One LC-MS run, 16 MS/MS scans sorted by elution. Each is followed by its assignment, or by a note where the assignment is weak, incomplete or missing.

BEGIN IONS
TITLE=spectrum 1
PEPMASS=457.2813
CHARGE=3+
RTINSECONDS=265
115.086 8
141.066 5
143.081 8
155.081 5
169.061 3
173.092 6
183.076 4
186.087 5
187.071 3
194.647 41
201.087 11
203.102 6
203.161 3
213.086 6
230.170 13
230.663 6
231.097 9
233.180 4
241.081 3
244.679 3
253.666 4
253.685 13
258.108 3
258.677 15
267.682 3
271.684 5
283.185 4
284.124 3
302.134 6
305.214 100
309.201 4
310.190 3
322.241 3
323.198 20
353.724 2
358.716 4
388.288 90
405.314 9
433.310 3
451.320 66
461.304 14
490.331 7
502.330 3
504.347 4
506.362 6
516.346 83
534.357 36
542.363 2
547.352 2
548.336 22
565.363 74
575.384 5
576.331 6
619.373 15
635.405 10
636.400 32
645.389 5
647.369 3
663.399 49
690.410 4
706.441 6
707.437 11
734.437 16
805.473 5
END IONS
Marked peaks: 451.320 is y1, 565.363 is y2, 283.185 is y2++, 636.400 is y3, 707.437 is y4, 663.399 is b4, 734.437 is b5, 805.473 is b6, 433.310 is y1-H2O, 547.352 is y2-H2O, 548.336 is y2-NH3, 619.373 is y3-NH3, 310.190 is y3-NH3++, 690.410 is y4-NH3, 645.389 is b4-H2O, 635.405 is a4, 706.441 is a5, 305.214 is whole tag
Sequence: [TMTpro]-SLSAAANK[TMTpro]
Confidence in the match: more likely than not

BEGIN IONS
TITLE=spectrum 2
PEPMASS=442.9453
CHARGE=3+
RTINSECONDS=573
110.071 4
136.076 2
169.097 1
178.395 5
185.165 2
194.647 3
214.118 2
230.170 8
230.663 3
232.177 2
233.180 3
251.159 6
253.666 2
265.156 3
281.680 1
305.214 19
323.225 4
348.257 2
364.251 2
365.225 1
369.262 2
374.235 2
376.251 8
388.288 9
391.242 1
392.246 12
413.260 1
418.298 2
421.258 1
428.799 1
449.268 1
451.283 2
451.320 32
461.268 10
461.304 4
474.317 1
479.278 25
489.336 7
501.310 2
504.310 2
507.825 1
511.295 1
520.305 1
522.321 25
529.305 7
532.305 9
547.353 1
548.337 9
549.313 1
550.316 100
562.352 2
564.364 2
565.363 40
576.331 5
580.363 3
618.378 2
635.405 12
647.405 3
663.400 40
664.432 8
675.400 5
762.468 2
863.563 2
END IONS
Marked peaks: 451.320 is y1, 565.363 is y2, 664.432 is y3, 392.246 is b1, 479.278 is b2, 550.316 is b3, 663.400 is b4, 762.468 is b5, 547.353 is y2-H2O, 548.337 is y2-NH3, 647.405 is y3-NH3, 461.268 is b2-H2O, 532.305 is b3-H2O, 364.251 is a1, 451.283 is a2, 522.321 is a3, 635.405 is a4, 214.118 is VN internal, 305.214 is whole tag
Sequence: [TMTpro]-SSAIVNK[TMTpro]
Confidence in the match: highly likely

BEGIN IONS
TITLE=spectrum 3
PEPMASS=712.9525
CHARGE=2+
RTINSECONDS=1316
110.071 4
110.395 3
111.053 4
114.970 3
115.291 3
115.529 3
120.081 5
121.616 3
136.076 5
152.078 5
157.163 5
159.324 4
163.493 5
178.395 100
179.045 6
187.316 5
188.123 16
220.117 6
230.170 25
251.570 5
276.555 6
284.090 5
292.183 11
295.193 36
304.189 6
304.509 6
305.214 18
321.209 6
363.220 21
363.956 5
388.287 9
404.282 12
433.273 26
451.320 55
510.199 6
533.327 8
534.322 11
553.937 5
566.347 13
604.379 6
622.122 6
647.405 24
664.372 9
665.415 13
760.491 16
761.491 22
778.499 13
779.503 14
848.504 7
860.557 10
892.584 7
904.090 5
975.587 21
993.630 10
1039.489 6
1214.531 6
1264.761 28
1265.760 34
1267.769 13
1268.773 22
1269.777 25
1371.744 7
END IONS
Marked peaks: 451.320 is y1, 566.347 is y2, 665.415 is y3, 778.499 is y4, 433.273 is b1, 534.322 is b2, 647.405 is b3, 760.491 is b4, 305.214 is whole tag
Sequence: [TMTpro]-QTILVDK[TMTpro]
Confidence in the match: highly likely

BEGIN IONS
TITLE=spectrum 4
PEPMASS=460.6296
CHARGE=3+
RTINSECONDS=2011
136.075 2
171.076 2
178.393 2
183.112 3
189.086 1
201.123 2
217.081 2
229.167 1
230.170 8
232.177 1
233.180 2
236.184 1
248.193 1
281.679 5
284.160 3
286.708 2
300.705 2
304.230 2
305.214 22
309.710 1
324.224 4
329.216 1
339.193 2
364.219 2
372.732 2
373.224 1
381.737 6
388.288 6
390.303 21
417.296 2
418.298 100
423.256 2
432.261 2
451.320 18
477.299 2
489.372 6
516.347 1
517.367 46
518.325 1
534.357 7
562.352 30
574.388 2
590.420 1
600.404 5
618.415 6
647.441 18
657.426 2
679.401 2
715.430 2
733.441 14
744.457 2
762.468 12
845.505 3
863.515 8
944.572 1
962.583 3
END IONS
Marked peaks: nothing assigned
Sequence: no confident match

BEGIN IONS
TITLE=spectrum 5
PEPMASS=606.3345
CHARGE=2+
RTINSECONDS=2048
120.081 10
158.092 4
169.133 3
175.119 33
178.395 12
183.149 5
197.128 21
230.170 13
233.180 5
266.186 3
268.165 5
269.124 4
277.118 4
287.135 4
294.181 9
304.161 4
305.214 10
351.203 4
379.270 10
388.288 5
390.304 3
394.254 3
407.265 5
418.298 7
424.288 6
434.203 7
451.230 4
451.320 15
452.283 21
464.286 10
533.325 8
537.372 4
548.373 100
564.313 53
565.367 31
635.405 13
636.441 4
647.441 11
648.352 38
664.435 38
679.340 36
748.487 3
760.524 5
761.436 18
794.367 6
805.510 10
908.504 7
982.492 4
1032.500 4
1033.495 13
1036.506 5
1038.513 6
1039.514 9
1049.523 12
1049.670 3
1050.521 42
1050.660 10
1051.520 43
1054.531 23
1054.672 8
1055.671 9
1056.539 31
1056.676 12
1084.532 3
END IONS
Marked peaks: 175.119 is y1, 304.161 is y2, 451.230 is y3, 564.313 is y4, 679.340 is y5, 533.325 is b2, 648.352 is b3, 761.436 is b4, 908.504 is b5, 158.092 is y1-NH3, 287.135 is y2-NH3, 434.203 is y3-NH3, 120.081 is imm(F), 305.214 is whole tag
Sequence: [TMTpro]-VEDLFER
Confidence in the match: more likely than not

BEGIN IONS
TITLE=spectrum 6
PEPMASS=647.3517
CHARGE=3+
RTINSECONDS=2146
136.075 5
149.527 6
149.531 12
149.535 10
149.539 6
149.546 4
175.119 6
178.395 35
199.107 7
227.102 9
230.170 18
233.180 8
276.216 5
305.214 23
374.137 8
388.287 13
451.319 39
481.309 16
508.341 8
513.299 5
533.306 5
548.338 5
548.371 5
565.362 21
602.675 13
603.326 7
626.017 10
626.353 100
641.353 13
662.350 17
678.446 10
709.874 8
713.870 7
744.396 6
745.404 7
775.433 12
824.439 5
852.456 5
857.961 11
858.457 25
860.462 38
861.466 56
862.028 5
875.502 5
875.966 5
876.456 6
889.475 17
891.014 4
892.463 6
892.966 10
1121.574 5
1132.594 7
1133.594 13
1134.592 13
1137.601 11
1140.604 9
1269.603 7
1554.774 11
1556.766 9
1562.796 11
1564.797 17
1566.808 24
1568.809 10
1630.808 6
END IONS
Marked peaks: nothing assigned
Sequence: unknown

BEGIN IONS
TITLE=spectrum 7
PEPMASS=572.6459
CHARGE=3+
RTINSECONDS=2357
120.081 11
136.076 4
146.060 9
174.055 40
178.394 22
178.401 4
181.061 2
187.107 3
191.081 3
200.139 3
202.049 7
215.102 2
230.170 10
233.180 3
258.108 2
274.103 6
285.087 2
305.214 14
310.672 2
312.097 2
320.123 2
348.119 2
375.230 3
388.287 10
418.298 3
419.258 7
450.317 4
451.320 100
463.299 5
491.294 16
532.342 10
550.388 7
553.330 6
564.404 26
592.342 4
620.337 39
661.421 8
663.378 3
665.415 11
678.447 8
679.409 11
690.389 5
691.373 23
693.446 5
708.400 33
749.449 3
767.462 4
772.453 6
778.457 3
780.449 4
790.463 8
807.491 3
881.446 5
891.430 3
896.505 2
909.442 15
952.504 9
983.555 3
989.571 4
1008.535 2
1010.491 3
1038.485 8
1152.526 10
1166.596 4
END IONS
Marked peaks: nothing assigned
Sequence: none found

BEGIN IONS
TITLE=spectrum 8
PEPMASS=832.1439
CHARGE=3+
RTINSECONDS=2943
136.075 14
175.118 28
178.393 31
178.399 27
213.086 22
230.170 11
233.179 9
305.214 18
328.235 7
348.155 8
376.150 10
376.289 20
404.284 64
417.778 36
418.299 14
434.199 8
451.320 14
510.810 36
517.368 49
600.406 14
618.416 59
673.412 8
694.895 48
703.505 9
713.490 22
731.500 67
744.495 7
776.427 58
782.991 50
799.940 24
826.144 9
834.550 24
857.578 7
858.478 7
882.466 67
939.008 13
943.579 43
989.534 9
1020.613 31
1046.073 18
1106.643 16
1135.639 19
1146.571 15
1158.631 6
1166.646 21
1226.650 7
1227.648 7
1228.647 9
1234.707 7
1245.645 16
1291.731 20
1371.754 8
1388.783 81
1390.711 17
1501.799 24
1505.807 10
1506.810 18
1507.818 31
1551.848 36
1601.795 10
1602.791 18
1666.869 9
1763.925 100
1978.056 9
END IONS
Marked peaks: nothing assigned
Sequence: unassigned

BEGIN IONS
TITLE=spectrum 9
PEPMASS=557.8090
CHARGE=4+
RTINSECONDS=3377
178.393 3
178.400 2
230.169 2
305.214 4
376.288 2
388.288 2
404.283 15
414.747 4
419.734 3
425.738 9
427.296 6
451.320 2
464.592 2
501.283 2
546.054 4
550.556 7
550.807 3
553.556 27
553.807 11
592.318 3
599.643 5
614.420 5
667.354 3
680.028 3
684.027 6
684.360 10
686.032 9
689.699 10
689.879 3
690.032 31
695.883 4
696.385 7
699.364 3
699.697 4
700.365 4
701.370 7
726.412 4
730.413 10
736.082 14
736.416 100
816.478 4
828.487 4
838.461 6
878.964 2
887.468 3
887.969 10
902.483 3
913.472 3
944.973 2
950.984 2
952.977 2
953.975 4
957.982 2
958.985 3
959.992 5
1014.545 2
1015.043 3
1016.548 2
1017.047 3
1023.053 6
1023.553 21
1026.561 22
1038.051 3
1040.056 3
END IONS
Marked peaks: nothing assigned
Sequence: not identified

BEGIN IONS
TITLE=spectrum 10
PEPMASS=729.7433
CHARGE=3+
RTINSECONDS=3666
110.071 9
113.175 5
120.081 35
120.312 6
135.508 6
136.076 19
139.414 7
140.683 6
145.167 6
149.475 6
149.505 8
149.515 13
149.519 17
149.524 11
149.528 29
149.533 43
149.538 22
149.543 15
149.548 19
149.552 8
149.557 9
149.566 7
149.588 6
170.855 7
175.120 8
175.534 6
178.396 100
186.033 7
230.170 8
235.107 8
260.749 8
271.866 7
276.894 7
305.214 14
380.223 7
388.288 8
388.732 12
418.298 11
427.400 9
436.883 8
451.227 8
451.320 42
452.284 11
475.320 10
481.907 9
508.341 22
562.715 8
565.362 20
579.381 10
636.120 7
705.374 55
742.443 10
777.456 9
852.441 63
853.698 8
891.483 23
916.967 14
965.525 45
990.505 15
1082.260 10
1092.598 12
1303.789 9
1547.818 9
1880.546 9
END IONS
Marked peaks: nothing assigned
Sequence: unidentified

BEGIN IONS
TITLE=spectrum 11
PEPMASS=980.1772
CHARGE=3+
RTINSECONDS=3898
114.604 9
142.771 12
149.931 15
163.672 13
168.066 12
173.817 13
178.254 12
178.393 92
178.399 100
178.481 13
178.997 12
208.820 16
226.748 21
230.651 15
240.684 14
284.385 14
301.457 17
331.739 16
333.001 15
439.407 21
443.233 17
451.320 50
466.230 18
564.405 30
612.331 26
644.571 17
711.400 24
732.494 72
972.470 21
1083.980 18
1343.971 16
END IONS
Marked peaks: nothing assigned
Sequence: not identified

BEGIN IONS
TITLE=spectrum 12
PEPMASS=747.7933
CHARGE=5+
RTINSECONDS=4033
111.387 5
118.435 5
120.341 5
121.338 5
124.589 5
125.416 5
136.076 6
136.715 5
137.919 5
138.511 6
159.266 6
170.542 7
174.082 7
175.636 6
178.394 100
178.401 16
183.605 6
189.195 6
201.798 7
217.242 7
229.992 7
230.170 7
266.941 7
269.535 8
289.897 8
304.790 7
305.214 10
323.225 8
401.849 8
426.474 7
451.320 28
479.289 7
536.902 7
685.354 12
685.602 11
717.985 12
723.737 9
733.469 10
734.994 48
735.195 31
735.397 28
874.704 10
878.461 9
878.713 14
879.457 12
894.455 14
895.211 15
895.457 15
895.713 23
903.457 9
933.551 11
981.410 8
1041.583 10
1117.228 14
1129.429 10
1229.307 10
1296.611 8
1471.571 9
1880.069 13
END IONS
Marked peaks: nothing assigned
Sequence: none found

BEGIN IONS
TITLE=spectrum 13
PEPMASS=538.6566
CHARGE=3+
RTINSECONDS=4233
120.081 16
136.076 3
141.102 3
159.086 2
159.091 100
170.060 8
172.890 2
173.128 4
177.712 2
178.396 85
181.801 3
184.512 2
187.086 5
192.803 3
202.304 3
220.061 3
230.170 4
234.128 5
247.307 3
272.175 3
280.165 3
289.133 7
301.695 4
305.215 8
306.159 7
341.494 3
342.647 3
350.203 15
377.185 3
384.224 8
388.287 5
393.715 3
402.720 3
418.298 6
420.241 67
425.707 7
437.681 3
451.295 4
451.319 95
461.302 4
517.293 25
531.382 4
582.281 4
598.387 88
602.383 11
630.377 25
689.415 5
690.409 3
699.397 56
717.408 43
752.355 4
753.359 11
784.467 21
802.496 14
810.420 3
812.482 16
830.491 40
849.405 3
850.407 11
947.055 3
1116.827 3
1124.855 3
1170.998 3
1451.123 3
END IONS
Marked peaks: 451.319 is y1, 598.387 is y2, 784.467 is y3, 420.241 is b1, 517.293 is b2, 630.377 is b3, 717.408 is b4, 830.491 is b5, 384.224 is y3-NH3++, 699.397 is b4-H2O, 812.482 is b5-H2O, 602.383 is a3, 689.415 is a4, 802.496 is a5, 120.081 is imm(F), 159.091 is imm(W), 305.215 is whole tag
Sequence: [TMTpro]-DPISLWFK[TMTpro]
Confidence in the match: almost certain

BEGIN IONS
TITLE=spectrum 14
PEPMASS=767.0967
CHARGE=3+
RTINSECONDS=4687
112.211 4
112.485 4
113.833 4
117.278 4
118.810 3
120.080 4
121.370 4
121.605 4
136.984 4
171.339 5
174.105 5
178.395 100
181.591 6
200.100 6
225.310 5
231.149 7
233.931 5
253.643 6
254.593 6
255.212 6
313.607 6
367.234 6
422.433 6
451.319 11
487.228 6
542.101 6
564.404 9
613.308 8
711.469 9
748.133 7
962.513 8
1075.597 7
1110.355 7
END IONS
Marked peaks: nothing assigned
Sequence: none found

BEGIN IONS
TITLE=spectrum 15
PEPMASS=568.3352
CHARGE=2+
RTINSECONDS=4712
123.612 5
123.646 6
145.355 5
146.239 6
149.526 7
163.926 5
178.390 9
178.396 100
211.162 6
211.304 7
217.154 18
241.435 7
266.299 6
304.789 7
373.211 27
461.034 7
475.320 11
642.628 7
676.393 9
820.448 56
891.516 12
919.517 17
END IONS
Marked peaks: 217.154 is y2, 475.320 is b2, 676.393 is b4, 820.448 is b6, 919.517 is b7, 891.516 is a7
Sequence: [TMTpro]-VASNSGVVV
Confidence in the match: more likely than not

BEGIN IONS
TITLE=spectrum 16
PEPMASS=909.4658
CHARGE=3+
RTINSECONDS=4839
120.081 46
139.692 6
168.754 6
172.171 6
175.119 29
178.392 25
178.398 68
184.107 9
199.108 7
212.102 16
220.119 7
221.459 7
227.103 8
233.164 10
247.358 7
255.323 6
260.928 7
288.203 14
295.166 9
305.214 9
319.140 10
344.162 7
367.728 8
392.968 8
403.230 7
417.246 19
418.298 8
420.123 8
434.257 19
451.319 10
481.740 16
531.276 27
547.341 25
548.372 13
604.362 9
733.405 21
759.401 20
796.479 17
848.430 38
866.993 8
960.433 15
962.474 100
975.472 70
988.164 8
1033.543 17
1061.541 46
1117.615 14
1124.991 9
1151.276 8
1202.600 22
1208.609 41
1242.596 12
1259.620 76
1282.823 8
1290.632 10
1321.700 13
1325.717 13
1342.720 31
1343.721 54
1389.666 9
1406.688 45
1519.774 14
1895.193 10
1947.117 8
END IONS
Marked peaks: nothing assigned
Sequence: not identified

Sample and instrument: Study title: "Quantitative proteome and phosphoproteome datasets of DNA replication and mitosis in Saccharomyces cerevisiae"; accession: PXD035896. The origin of the sample is Saccharomyces cerevisiae. Cells harvested by centrifugation, rinsed with 20% TCA, digested, TMT-labelled and multiplexed; proteome and phosphopeptide-enriched fractions analysed on Orbitrap Fusion Lumos and Orbitrap Eclipse. Conditions of this sample: strain: W303; material: cells; genotype: wild type; medium: YEPD (yeast extract, peptone, glucose); method: TMT isobaric labelling. The proteins were cleaved with trypsin. Fragmentation was carried out by HCD.